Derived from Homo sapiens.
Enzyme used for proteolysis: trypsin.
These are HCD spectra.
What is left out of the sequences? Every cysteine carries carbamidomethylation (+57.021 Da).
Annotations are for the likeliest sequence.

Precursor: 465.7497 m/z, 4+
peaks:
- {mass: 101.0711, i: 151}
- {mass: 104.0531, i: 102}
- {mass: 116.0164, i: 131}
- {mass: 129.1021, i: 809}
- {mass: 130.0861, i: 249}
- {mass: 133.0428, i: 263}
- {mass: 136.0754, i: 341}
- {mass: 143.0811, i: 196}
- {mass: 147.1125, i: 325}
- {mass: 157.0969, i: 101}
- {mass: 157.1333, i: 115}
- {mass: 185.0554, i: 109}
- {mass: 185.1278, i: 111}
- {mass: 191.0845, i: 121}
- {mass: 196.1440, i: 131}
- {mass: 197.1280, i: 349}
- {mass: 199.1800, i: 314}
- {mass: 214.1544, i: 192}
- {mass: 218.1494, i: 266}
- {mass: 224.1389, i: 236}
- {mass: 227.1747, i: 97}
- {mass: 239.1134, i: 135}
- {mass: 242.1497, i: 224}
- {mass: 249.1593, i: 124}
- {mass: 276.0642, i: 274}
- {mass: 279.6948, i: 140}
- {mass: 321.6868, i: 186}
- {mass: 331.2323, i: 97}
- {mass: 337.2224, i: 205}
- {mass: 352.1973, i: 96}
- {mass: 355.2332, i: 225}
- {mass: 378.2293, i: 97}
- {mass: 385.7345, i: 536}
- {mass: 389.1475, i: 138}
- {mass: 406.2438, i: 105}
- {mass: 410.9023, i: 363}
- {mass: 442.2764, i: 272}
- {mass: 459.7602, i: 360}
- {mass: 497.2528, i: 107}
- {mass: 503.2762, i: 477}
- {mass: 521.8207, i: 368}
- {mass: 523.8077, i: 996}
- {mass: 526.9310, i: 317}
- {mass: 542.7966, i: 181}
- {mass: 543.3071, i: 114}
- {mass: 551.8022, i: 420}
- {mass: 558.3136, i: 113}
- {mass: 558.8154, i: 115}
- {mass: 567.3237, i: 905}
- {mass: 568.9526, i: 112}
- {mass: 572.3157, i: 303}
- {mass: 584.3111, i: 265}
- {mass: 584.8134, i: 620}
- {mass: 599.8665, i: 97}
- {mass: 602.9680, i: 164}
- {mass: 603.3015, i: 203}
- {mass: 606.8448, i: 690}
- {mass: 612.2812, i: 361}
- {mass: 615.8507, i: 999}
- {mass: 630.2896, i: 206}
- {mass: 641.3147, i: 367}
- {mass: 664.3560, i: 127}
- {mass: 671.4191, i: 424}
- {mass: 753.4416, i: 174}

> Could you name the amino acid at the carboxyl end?
Lysine, symbol K.

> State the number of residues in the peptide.
15 residues.

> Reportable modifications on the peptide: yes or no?
Modifications to report: none.

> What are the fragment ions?
y10^2+ 615.8507 | y8^2+ 523.8077 | y9^2+ 567.3237 | y1-H2O 129.1021 | y10-H2O^2+ 606.8448 | y6^2+ 385.7345 | y10^3+ 410.9023 | b5-H2O 612.2812 | imm. Y 136.0754 | y1 147.1125 | internal-LI-CO 199.1800 | internal-CD 276.0642 | y7^2+ 442.2764 | imm. C(cam) 133.0428 | y1-NH3 130.0861 | b2-H2O 224.1389 | b3 355.2332 | b2 242.1497 | b5 630.2896 | b3-H2O 337.2224 | a2 214.1544 | y6-NH3 753.4416 | a1 101.0711 | y4^2+ 279.6948 | internal-ICD 389.1475 | y11-H2O^2+ 664.3560 | y9-NH3^2+ 558.8154 | y9-H2O^2+ 558.3136 | b4-H2O 497.2528 | internal-LI 227.1747

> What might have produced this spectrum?
QLICDPSYIPDRVRK [99%]

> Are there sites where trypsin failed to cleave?
Uncut after R12 and R14; total 2.